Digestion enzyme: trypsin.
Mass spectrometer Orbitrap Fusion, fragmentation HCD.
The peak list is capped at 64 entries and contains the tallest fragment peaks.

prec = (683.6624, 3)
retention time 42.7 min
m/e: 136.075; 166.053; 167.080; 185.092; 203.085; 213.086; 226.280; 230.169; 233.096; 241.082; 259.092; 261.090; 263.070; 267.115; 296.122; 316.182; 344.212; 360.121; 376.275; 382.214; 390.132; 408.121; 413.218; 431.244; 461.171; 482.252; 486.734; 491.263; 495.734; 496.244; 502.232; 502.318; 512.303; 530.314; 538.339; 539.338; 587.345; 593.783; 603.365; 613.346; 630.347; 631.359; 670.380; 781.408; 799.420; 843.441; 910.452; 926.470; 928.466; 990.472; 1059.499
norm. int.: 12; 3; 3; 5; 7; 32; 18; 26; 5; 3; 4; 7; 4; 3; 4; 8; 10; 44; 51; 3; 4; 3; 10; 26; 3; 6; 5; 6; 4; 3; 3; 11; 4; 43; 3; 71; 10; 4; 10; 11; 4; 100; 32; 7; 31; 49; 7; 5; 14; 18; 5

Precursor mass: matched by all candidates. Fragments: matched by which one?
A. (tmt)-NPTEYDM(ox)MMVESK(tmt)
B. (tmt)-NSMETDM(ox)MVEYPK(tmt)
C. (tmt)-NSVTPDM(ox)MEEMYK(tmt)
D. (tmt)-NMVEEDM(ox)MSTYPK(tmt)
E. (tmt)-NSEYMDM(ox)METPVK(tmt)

C, that is, (tmt)-NSVTPDM(ox)MEEMYK(tmt). The b and y ion matches total 2 for A, 3 for B, 12 for C, 2 for D and 3 for E.

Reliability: almost certain, 99%
Peak annotations: 376.275: y1, 539.338: y2, 670.380: y3, 799.420: y4, 928.466: y5, 1059.499: y6, 344.212: b1, 431.244: b2, 530.314: b3, 631.359: b4, 843.441: b6, 990.472: b7, 781.408: y4-H2O, 910.452: y5-H2O, 512.303: b3-H2O, 613.346: b4-H2O, 926.470: b7-CH4SO, 502.318: a3, 603.365: a4, 185.092: int PD-CO, 213.086: int PD, 233.096: int ME-CO, 241.082: int EE-H2O, 259.092: int EE, 261.090: int ME, 263.070: int DM(ox), 360.121: int PDM(ox), 390.132: int MEE, 461.171: int TPDM(ox), 136.075: imm Y, 230.169: whole tag